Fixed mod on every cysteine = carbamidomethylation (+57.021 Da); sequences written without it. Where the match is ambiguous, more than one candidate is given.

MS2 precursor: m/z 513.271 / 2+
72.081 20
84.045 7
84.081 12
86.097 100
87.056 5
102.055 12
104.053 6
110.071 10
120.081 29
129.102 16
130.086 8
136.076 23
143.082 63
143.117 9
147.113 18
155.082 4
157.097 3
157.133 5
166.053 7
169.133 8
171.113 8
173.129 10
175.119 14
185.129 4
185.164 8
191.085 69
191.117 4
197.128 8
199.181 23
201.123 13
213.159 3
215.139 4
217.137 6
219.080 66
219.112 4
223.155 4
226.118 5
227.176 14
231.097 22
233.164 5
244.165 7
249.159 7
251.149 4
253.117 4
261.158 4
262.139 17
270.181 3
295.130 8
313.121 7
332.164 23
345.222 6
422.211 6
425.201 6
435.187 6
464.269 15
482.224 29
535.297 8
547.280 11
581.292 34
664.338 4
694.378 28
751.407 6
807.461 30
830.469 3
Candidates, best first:
* SMLLVGYDK, very high
PTMs: none
Share of listed intensity explained: 60%
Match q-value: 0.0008
Protein's organism: Psylliodes chrysocephalus
Identified fragments:
immonium V: 72.081
immonium K-NH3: 84.081
immonium L/I: 86.097
immonium M: 104.053
y1-H2O: 129.102
y1-NH3: 130.086
immonium Y: 136.076
y1: 147.113
int(VG): 157.097
int(LV-CO): 185.164
a2: 191.085
int(LL-CO): 199.181
int(LV): 213.159
b2: 219.080
int(LL): 227.176
y2: 262.139
int(LVG): 270.181
b3: 332.164
y3: 425.201
int(VGYD): 435.187
y4: 482.224
y5: 581.292
y6: 694.378
y7: 807.461

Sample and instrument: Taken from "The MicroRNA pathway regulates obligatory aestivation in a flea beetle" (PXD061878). Material from Psylliodes chrysocephalus was analysed. The sample: material: whole body, adult females (pool of 4). Digestion was done with trypsin. For these measurements the instrument was Q Exactive and fragmentation was done by HCD.